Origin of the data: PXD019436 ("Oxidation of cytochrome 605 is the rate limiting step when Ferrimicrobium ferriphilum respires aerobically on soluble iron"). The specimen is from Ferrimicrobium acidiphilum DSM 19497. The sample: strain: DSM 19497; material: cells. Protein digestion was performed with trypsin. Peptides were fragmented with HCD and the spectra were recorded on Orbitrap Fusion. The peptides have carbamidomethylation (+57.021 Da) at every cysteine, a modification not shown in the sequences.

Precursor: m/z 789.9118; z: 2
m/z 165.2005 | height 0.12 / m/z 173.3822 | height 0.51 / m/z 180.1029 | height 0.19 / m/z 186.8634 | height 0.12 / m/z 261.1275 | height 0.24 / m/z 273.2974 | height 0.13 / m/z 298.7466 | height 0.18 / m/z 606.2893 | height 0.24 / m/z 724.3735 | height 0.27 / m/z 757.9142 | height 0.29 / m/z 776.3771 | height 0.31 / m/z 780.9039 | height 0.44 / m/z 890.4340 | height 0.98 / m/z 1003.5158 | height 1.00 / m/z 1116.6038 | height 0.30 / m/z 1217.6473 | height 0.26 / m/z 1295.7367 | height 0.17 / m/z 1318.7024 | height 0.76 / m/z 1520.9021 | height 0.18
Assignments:
261.1275	b2
606.2893	y6
724.3735	y14-H2O 2+
757.9142	precursor-CH4SO 2+
776.3771	y8
780.9039	precursor-H2O 2+
890.4340	y9
1003.5158	y10
1116.6038	y11
1217.6473	y12
1318.7024	y13
Best candidate: IM[+15.9949]TTLLNGLATSN[+0.9840]GR
How sure: favoured, 70%
Alternatives: IM[+15.9949]TTLLN[+0.9840]GLATSNGR, outside chance, 5%; something else, outside chance, 25%
The fragments leave the site open.